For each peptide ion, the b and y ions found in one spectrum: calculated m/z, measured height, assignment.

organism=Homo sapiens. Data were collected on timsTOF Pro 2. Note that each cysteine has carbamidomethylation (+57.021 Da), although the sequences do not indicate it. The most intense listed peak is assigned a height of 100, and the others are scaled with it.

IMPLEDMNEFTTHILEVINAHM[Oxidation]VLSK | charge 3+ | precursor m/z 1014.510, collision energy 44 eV
245.132	51	b2+
514.781	34	y9++
593.333	47	y5+
730.392	29	y6+
741.921	47	y13++
801.429	50	y7+
810.451	43	y14++
836.889	100	b14++
860.974	38	y15++
893.431	39	b15++
911.498	24	y16++
915.472	38	y8+
1007.487	39	b17++
1028.556	34	y9+
1106.575	45	y19++
1121.050	44	b19++
1156.569	48	b20++
1172.095	26	y20++
1229.609	37	y21++
1256.667	39	y11+
1369.751	29	y12+
1399.199	43	y24++

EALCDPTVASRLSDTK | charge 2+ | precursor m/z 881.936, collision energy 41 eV
248.160	100	y2+
450.219	53	y4+
474.202	45	b4+
589.229	58	b5+
806.437	36	y7+
877.474	58	y8+
886.398	41	b8+
976.542	44	y9+
1174.643	31	y11+
1289.670	24	y12+
1400.684	52	b13+

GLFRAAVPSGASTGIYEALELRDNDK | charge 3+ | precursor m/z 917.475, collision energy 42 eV
262.140	76	y2+
376.183	38	y3+
380.701	100	y6++
406.742	78	b8++
445.222	49	y7++
474.282	77	b4+
478.769	69	b10++
491.210	69	y4+
501.764	98	y8++
514.288	50	b11++
537.283	61	y9++
557.804	64	b12++
601.804	56	y10++
608.328	40	b13++
616.357	26	b6+
636.838	67	b14++
647.311	70	y5+
683.336	96	y11++
693.380	33	b15++
715.425	98	b7+
739.878	67	y12++
760.395	86	y6+
768.389	53	y13++
774.912	47	b16++
818.912	55	y14++
839.433	74	b17++
862.429	33	y15++
874.952	40	b18++
889.437	64	y7+
897.947	54	y16++
899.510	35	b9+
926.458	58	y17++
931.494	57	b19++
956.531	64	b10+
996.015	46	b20++
1002.521	42	y8+
1018.500	52	y19++
1027.568	69	b11+
1068.034	65	y20++
1073.559	68	y9+
1103.553	49	y21++
1114.600	41	b12+
1130.608	44	b22++
1139.072	39	y22++
1188.121	83	b23++
1202.601	77	y10+
1215.648	33	b13+
1245.143	42	b24++
1272.670	15	b14+
1302.656	51	b25++
1365.664	42	y11+
1385.754	12	b15+
1478.749	5	y12+
1636.818	38	y14+

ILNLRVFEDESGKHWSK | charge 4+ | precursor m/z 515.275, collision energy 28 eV
234.145	88	y2+
420.224	87	y3+
537.254	37	y9++
550.809	95	b9++
557.283	55	y4+
610.404	73	b5+
709.472	55	b6+
742.399	82	y6+
859.436	26	y14++
1073.501	100	y9+